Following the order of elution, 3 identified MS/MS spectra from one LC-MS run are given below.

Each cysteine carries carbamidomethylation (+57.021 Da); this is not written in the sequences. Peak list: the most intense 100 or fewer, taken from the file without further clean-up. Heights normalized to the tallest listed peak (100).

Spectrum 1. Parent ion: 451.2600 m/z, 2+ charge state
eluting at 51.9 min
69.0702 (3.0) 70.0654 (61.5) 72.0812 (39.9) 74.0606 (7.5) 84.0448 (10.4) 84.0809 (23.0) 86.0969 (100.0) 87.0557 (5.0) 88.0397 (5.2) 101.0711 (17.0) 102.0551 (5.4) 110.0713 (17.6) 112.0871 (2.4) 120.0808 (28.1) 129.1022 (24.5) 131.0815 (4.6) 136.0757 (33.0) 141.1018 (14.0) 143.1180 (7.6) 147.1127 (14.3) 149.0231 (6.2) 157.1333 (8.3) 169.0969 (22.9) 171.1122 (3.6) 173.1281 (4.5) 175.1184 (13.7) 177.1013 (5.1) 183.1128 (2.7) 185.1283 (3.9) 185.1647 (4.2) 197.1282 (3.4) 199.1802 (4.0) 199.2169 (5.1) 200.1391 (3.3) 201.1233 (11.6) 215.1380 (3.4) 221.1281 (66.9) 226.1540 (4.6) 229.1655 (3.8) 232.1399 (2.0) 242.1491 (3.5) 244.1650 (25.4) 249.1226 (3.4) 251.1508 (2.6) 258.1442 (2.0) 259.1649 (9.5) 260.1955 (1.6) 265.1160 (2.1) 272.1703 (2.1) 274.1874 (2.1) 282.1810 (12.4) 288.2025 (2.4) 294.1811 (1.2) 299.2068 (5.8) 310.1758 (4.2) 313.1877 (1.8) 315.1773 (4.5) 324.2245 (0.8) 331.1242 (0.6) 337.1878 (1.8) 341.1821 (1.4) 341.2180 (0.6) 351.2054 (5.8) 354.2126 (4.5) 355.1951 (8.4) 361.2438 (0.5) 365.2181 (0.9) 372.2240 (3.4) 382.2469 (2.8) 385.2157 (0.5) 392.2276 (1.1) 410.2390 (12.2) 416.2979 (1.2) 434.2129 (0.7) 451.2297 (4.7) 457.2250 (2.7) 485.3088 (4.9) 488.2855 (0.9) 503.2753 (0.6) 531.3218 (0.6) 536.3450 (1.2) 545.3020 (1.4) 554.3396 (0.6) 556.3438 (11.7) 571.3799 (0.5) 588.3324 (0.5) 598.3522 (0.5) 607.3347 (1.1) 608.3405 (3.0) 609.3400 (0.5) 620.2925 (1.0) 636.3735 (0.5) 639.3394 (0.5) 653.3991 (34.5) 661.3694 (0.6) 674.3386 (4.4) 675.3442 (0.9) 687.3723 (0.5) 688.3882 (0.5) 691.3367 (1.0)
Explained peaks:
ion	m/z
P immonium	70.0654
a1	74.0606
Q-NH3 immonium	84.0448
K-NH3 immonium	84.0809
L/I immonium	86.0969
Q immonium	101.0711
F immonium	120.0808
y1-H2O	129.1022
internal PA-CO	141.1018
y1	147.1127
internal AL-CO	157.1333
internal PA	169.0969
internal AL	185.1283
a2	221.1281
y2-H2O	226.1540
internal LQ	242.1491
y2	244.1650
b2	249.1226
internal PAL	282.1810
internal ALQ	313.1877
y3-H2O	354.2126
y3-NH3	355.1951
y3	372.2240
y7-NH3++	392.2276
internal PALQ	410.2390
y4	485.3088
y5	556.3438
y6-NH3	636.3735
y6	653.3991
Likeliest peptide: TFPALQPK
Estimated probability: 99%

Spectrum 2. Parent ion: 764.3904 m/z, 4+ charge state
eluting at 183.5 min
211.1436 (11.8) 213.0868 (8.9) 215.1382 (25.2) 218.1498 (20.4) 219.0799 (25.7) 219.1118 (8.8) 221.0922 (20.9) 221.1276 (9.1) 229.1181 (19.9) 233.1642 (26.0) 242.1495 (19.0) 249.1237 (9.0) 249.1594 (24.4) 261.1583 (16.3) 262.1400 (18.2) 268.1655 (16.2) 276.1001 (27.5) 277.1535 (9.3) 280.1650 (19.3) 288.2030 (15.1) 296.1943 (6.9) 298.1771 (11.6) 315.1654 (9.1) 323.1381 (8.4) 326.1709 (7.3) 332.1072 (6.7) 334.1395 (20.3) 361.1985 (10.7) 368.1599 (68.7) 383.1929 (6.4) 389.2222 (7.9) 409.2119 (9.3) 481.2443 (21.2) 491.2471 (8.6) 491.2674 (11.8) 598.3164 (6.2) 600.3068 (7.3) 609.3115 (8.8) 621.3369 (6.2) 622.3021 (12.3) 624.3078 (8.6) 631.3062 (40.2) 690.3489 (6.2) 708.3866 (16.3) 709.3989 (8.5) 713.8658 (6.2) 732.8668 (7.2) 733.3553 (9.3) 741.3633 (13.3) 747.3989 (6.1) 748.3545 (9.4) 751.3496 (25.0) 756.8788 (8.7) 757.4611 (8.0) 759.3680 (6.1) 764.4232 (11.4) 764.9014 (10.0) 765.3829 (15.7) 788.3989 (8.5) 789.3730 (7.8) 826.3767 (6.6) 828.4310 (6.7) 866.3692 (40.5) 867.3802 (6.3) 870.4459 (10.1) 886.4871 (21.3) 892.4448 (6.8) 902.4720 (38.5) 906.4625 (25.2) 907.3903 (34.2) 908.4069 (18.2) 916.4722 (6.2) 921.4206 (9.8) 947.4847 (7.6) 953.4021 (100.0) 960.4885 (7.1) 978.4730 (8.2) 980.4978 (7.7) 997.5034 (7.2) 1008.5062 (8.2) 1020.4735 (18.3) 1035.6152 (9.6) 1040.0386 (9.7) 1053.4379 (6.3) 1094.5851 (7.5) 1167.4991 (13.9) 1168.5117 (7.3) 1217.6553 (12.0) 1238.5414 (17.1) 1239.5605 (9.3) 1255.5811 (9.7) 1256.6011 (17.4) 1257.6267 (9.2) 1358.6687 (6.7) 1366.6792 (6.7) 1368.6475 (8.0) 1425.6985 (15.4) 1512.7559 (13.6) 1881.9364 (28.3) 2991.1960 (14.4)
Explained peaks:
ion	m/z
b2	219.0799
y2	262.1400
b3	276.1001
y6-H2O	747.3989
y13-NH3++	748.3545
y13++	756.8788
y15++	870.4459
y7	902.4720
b24-NH3++	1257.6267
y12	1425.6985
y13	1512.7559
y17	1881.9364
Likeliest peptide: SMGIVDLFNPVAANLSGITHDHQLYVDK
Estimated probability: 90%

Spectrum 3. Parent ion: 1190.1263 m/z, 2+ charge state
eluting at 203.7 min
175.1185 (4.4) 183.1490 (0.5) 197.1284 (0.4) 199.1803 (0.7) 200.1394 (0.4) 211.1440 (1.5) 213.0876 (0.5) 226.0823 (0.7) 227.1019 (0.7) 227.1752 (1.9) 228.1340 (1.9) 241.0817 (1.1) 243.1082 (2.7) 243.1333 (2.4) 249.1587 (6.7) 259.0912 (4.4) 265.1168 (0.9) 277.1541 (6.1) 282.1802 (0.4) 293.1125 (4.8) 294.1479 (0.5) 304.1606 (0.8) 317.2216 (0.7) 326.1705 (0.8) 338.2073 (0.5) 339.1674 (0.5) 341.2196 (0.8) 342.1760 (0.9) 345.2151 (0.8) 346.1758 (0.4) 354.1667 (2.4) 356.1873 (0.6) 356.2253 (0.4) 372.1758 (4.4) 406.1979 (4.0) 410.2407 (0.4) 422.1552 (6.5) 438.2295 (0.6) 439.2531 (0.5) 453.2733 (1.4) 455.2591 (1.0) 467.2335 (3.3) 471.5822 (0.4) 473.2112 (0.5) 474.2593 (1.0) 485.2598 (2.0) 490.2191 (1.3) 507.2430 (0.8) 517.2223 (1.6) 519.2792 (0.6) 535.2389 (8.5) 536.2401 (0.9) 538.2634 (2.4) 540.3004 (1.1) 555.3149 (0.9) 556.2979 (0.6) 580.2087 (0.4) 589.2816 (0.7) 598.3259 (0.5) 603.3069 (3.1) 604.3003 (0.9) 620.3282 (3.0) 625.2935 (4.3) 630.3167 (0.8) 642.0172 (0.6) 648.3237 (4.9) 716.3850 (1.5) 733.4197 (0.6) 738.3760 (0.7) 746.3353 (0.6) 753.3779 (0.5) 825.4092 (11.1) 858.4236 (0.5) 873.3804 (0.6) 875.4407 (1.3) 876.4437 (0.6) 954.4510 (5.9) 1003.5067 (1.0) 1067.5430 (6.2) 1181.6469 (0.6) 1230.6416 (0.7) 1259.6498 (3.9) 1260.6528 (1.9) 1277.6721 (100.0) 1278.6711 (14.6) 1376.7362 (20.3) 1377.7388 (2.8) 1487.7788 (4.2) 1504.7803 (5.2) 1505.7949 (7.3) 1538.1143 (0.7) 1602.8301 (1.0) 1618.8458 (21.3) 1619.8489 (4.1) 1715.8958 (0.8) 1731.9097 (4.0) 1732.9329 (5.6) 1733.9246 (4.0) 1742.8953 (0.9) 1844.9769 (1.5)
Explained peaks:
ion	m/z
y1	175.1185
internal PI-CO	183.1490
internal VP	197.1284
internal LL-CO	199.1803
internal LN-CO	200.1394
internal PI	211.1440
internal LL	227.1752
internal LN	228.1340
internal EE-H2O	241.0817
internal NQ	243.1082
internal EL	243.1333
a2	249.1587
internal EE	259.0912
internal YE-CO	265.1168
b2	277.1541
internal YE	293.1125
y2	304.1606
internal LLN	341.2196
internal NQV	342.1760
internal EEL-H2O	354.1667
internal EEL	372.1758
b3	406.1979
internal YEE	422.1552
internal PILE	453.2733
internal LNQV	455.2591
y3	467.2335
internal EELL	485.2598
a4	507.2430
b4-H2O	517.2223
b4	535.2389
b4 13C	536.2401
y4	538.2634
internal PILES	540.3004
a5	620.3282
y5	625.2935
b5-H2O	630.3167
b5	648.3237
y6	738.3760
y7	825.4092
b7-NH3	858.4236
b7	875.4407
b7 13C	876.4437
y8	954.4510
b8	1003.5067
y9	1067.5430
y11-H2O	1259.6498
y11-H2O 13C	1260.6528
y11	1277.6721
y11 13C	1278.6711
y12	1376.7362
y12 13C	1377.7388
y13-NH3	1487.7788
y13	1504.7803
y13 13C	1505.7949
y14	1618.8458
y14 13C	1619.8489
y15	1731.9097
y16	1844.9769
Likeliest peptide: LYEELLNQVPILESLSAYER
Estimated probability: 99%

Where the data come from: organism=Schistosoma mansoni. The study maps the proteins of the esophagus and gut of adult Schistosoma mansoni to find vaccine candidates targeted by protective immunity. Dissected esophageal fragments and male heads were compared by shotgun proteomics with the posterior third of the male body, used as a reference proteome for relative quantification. Sample details: material: male posterior third (back end); time: adult, 45 days after mouse infection; sex: male. Protein digestion was performed with trypsin.